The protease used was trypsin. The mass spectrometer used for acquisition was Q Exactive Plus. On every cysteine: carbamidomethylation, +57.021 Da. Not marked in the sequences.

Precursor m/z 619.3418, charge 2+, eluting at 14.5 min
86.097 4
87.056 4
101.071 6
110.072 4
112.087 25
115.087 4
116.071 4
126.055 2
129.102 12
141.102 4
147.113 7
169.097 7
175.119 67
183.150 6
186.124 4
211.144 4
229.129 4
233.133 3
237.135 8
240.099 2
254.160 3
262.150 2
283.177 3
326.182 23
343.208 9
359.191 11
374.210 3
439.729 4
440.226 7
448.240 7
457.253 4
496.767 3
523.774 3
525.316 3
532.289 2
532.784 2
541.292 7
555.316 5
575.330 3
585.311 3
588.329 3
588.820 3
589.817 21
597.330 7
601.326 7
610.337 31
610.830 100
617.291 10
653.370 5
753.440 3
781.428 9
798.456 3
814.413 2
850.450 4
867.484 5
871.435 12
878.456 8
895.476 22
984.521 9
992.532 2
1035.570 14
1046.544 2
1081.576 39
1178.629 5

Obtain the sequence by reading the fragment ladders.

With a charge of 2+, the precursor at m/z 619.3418 amounts to 1236.669 Da as a neutral molecule.

With water plus a proton (19.018) as the starting point, the y ladder from the C-terminus reads:
y1 175.119: +156.101 = R
y3 343.208: +168.089 = a gap that could be A + P
y4 457.253: +114.045 = N
y5 585.311: +128.058 = Q
y7 814.413: +229.102 = a gap that could be Q + T
y8 871.435: +57.022 = G
y9 984.521: +113.086 = L/I
y10 1081.576: +97.055 = P
Remainder from the last y ion to MH+: 156.10 = R

For the b series, read from the N-terminus and start from a proton (1.007):
b2 254.160: +253.153 = a gap that could be P + R
b(n) 525.316: +271.156 = a gap (residues unknown)
b(n) 653.370: +128.054 = Q
b(n) 781.428: +128.058 = Q
b(n) 895.476: +114.048 = N
b(n) 992.532: +97.056 = P
Step from the last b ion to MH+ less water: 227.13 = a gap that could be A + R, or L/I + N, or Q + V

Across the two ladders, b 525.316 to the complement of y 814.413: 101.05 = T
Across the two ladders, b 992.532 to the complement of y 175.119: 71.03 = A

The spectrum matches RPLGTQQNPAR, whose calculated mass is 1236.669 Da. The masses do not tell L from I, so that choice is not read from the ladders.

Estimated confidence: 0.99
Peak labels:
ion	m/z
immonium L/I	86.097
immonium N	87.056
immonium Q	101.071
immonium R-NH3	112.087
int PA-CO	141.102
int PA	169.097
y1	175.119
int PL-CO	183.150
int PL	211.144
y2-NH3	229.129
b2-NH3	237.135
b2	254.160
y3-NH3	326.182
y3	343.208
b8-NH3(2+)	439.729
y4-NH3	440.226
b8(2+)	448.240
y4	457.253
b9(2+)	496.767
b10-NH3(2+)	523.774
b5	525.316
b10(2+)	532.289
y10-NH3(2+)	532.784
y10(2+)	541.292
y5	585.311
precursor-H2O(2+)	610.337
precursor-NH3(2+)	610.830
b6	653.370
a7	753.440
b7	781.428
y7	814.413
a8	867.484
y8	871.435
b8-NH3	878.456
b8	895.476
y9	984.521
b9	992.532
b10-NH3	1046.544
y10	1081.576